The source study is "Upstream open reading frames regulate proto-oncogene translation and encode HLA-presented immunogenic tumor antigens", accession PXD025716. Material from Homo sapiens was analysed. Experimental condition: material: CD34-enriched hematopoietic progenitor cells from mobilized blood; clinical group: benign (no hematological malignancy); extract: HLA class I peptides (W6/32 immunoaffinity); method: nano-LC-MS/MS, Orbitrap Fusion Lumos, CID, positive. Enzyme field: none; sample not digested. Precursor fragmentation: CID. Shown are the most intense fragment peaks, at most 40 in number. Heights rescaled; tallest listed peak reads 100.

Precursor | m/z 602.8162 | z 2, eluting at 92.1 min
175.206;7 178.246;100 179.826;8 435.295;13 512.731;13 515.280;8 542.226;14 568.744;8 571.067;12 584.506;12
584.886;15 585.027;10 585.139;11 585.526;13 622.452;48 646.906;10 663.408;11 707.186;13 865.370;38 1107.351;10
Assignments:
* 542.226 = y(4)+
* 663.408 = b(6)+
* 865.370 = y(7)+
Top candidate: LILPPEYSSW
ID confidence: 60%
Measured neutral mass: 1203.618 Da